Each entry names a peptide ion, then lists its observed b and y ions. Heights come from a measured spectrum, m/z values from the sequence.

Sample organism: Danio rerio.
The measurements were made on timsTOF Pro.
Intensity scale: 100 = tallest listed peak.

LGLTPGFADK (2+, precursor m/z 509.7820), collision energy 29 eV
<pre>
262.14(8) "y2"
284.20(48) "b3"
333.18(7) "y3"
385.24(27) "b4"
480.25(23) "y4"
537.27(44) "y5"
539.32(9) "b6"
634.32(100) "y6"
735.37(39) "y7"
757.42(18) "b8"
848.45(10) "y8"
905.47(23) "y9"
</pre>

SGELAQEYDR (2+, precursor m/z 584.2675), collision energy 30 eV
<pre>
274.10(47) "b3"
290.15(7) "y2"
387.19(16) "b4"
453.21(67) "y3"
458.22(14) "b5"
582.25(100) "y4"
586.28(24) "b6"
710.31(90) "y5"
715.33(18) "b7"
781.35(80) "y6"
894.43(25) "y7"
1023.47(14) "y8"
1080.50(6) "y9"
</pre>

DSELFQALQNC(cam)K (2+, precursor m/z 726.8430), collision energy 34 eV
<pre>
203.07(6) "b2"
307.14(50) "y2"
332.11(100) "b3"
421.19(41) "y3"
445.19(55) "b4"
549.24(41) "y4"
592.26(26) "b5"
662.33(41) "y5"
720.32(35) "b6"
733.37(50) "y6"
791.36(45) "b7"
861.42(30) "y7"
904.44(7) "b8"
1008.49(21) "y8"
1032.50(41) "b9"
1121.58(6) "y9"
</pre>

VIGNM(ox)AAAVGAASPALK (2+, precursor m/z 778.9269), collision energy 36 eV
<pre>
213.16(44) "b2"
260.20(22) "y2"
384.22(45) "b4"
428.29(100) "y4"
515.32(80) "y5"
531.26(81) "b5"
586.36(41) "y6"
602.30(26) "b6"
657.39(26) "y7"
673.33(64) "b7"
714.41(54) "y8"
744.37(26) "b8"
813.48(26) "y9"
843.44(9) "b9"
884.52(54) "y10"
900.46(21) "b10"
955.56(28) "y11"
1026.59(53) "y12"
1042.54(46) "b12"
1129.57(51) "b13"
</pre>

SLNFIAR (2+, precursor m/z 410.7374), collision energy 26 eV
<pre>
201.12(7) "b2"
246.16(8) "y2"
315.17(10) "b3"
359.24(33) "y3"
462.23(3) "b4"
506.31(41) "y4"
620.35(100) "y5"
733.44(3) "y6"
</pre>

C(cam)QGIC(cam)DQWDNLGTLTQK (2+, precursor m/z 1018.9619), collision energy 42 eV
<pre>
289.10(14) "b2"
346.12(35) "b3"
376.22(58) "y3"
459.20(28) "b4"
489.30(46) "y4"
590.35(93) "y5"
619.23(16) "b5"
647.37(100) "y6"
734.26(78) "b6"
760.46(48) "y7"
862.32(55) "b7"
874.50(30) "y8"
989.53(38) "y9"
1048.40(14) "b8"
1163.42(17) "b9"
1175.61(16) "y10"
1390.55(19) "b11"
1418.69(52) "y12"
1661.70(78) "b14"
</pre>

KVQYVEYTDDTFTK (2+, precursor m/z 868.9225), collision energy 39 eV
<pre>
248.16(94) "y2"
356.23(97) "b3"
395.23(15) "y3"
496.28(50) "y4"
519.29(14) "b4"
611.30(60) "y5"
618.36(61) "b5"
726.33(54) "y6"
747.40(12) "b6"
827.38(100) "y7"
910.47(14) "b7"
990.44(29) "y8"
1011.51(32) "b8"
1119.48(69) "y9"
1218.55(26) "y10"
1241.57(15) "b10"
1342.62(28) "b11"
1509.67(50) "y12"
</pre>